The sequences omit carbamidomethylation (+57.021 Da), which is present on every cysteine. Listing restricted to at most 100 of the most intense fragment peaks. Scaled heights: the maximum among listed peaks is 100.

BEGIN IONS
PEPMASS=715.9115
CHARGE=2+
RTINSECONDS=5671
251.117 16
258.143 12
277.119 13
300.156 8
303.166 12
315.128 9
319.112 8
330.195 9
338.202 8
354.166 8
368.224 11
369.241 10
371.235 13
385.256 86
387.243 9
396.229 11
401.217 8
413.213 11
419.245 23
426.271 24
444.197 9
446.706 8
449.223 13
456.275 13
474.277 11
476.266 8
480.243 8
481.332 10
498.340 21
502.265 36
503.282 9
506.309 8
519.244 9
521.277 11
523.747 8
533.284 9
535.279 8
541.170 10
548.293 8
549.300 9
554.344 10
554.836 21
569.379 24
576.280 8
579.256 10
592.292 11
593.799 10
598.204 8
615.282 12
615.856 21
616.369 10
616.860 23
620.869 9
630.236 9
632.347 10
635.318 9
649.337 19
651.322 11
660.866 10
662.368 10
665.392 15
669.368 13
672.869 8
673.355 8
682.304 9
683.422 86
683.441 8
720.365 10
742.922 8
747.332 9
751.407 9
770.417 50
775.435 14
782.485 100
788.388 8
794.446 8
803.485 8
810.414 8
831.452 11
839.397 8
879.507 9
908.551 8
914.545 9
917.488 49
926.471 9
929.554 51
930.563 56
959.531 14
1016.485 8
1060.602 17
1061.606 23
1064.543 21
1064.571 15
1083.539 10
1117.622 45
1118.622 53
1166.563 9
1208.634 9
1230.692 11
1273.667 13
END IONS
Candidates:
#1 SIIGMFVNAIPLR, 70%
#2 SLIGMFVNAIPLR, 5%
#3 SIIGMFVNAIPIR, 5%
#4 SIIGMFVNALPLR, 5%
These differ only by I and L, which have the same mass.
Peak annotations for the first candidate: 368.224 [y3-NH3], 371.235 [b4], 385.256 [y3], 449.223 [internal IGMF], 474.277 [a5], 498.340 [y4], 502.265 [b5], 569.379 [y5], 615.856 [y11++], 649.337 [b6], 683.422 [y6], 782.485 [y7], 929.554 [y8], 930.563 [y8 isotope], 1060.602 [y9], 1117.622 [y10], 1118.622 [y10 isotope], 1230.692 [y11]

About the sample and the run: Source species: Adineta vaga. The proteins underwent trypsin digestion. Acquired on timsTOF Pro.